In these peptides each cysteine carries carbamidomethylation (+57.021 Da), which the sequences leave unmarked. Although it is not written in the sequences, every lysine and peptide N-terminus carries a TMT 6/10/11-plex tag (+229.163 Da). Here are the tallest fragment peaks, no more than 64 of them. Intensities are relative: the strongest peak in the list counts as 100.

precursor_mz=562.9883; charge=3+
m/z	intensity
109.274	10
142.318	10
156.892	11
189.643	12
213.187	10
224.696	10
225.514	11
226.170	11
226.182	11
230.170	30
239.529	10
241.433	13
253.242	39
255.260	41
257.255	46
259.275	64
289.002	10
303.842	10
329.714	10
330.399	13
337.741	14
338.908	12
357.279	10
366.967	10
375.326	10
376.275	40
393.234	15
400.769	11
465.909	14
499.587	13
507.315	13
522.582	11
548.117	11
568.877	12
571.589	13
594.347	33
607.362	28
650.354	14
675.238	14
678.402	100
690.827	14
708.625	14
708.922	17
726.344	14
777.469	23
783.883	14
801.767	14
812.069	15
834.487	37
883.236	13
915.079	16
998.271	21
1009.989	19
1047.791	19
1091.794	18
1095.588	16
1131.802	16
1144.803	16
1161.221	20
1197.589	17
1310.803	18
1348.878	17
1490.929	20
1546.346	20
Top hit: YLTAVGSTASMK 99%
Chemical formula: C69[13C]8H129N15[15N]2O22S
Precursor error: +0.2 ppm
Cleavages seen: 8 of 11
Neutral mass: 1685.943 Da
Residues whose order the peaks leave open: L2-T3, S7-A9
Assignments:
109.274	10	unassigned
142.318	10	unassigned
156.892	11	unassigned
189.643	12	unassigned
213.187	10	unassigned
224.696	10	unassigned
225.514	11	unassigned
226.170	11	unassigned
226.182	11	unassigned
230.170	30	cleaved tag
239.529	10	unassigned
241.433	13	unassigned
253.242	39	unassigned
255.260	41	unassigned
257.255	46	unassigned
259.275	64	unassigned
289.002	10	unassigned
303.842	10	unassigned
329.714	10	unassigned
330.399	13	unassigned
337.741	14	unassigned
338.908	12	unassigned
357.279	10	unassigned
366.967	10	unassigned
375.326	10	unassigned
376.275	40	y1+
393.234	15	b1+
400.769	11	unassigned
465.909	14	unassigned
499.587	13	unassigned
507.315	13	y2+
522.582	11	unassigned
548.117	11	unassigned
568.877	12	unassigned
571.589	13	unassigned
594.347	33	y3+
607.362	28	b3+
650.354	14	unassigned
675.238	14	unassigned
678.402	100	b4+
690.827	14	unassigned
708.625	14	unassigned
708.922	17	unassigned
726.344	14	unassigned
777.469	23	b5+
783.883	14	unassigned
801.767	14	unassigned
812.069	15	unassigned
834.487	37	b6+
883.236	13	unassigned
915.079	16	unassigned
998.271	21	unassigned
1009.989	19	unassigned
1047.791	19	unassigned
1091.794	18	unassigned
1095.588	16	unassigned
1131.802	16	unassigned
1144.803	16	unassigned
1161.221	20	unassigned
1197.589	17	unassigned
1310.803	18	unassigned
1348.878	17	unassigned
1490.929	20	unassigned
1546.346	20	unassigned

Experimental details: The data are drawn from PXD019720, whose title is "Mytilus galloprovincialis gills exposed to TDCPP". The specimen is from Mytilus galloprovincialis. The sample: run type: fraction series; material: gills; mixed conditions: control, solvent control (acetone) and TDCPP 10 µg/L at 7 and 28 days; extract: high pH reversed-phase peptide fraction; fraction: fraction 7. For digestion, trypsin was used. Note that the instrument was LTQ Orbitrap Elite.